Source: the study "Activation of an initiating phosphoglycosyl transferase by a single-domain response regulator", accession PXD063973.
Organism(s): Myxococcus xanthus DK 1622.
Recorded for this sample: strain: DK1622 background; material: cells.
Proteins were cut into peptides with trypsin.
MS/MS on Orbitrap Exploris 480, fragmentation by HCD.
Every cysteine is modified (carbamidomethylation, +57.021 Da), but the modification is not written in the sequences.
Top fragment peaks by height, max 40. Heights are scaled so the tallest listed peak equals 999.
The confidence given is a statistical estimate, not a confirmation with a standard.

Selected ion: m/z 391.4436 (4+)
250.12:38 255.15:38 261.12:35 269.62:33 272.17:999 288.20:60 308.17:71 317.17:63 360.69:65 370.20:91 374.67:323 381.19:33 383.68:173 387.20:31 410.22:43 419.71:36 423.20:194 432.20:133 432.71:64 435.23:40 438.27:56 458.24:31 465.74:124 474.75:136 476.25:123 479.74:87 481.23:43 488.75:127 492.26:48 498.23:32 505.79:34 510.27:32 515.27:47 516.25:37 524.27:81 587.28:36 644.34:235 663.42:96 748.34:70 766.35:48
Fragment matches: 272.17 -> y2+; 387.20 -> y3+; 587.28 -> y5+; 766.35 -> b6+; 383.68 -> b6++; 488.75 -> b8++; 524.27 -> b9++; 255.15 -> y2-NH3+; 498.23 -> y4-H2O+; 748.34 -> b6-H2O+; 374.67 -> b6-H2O++; 423.20 -> b7-H2O++; 479.74 -> b8-H2O++; 515.27 -> b9-H2O++
Interpretation: EVHERDPLAEDPR 99%
Calculated monoisotopic mass: 1561.7485 Da | Precursor mass error: -2.0 ppm | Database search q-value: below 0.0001 | Species: Myxococcus xanthus | Order not shown by the fragments: E1-D6, P7-L8, P12-R13